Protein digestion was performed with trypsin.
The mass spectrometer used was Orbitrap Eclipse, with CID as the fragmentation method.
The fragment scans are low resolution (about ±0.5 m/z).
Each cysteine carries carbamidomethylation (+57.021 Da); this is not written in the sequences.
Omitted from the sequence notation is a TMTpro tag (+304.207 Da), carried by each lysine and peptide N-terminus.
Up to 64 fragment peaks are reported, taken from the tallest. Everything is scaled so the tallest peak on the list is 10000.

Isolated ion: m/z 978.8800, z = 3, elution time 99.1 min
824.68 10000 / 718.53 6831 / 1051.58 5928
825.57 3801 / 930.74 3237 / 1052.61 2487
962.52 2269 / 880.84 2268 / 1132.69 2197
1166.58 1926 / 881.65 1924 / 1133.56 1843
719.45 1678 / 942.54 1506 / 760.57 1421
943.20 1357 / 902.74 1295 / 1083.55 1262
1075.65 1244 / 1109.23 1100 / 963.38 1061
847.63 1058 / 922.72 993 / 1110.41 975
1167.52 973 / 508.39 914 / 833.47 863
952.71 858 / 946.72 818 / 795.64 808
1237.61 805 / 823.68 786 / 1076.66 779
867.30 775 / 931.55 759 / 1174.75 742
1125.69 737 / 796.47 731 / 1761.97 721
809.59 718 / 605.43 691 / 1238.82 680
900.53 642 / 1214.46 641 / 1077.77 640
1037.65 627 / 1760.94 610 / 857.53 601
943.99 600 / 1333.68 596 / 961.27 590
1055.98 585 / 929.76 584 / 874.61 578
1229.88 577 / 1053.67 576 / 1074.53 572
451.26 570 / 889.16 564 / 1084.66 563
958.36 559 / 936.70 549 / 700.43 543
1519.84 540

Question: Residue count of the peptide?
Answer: 22 residues.

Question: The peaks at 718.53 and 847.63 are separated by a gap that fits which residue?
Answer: The separation is 129.10, consistent with glutamate (E) at residue mass 129.04.

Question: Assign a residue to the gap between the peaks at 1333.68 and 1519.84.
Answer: Gap 186.16: tryptophan (W), residue mass 186.08.

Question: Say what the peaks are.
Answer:
451.26,y1
508.39,y2
700.43,y4-H2O
718.53,y4
719.45,y4 isotope
760.57,b11²⁺
824.68,b13²⁺
833.47,b5
847.63,y5
880.84,b14²⁺
930.74,b15²⁺
942.54,y15²⁺
962.52,y6
963.38,y6 isotope
1051.58,b7 or y17²⁺
1075.65,y7
1076.66,y7 isotope
1109.23,b18²⁺
1166.58,y19²⁺
1174.75,y8
1214.46,b20²⁺
1333.68,b10
1519.84,b11
1760.94,b14
1761.97,b14 isotope

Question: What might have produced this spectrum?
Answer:
  LGETQFAPGQWAGIVLDEPIGK (99%)

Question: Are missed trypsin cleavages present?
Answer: No missed sites.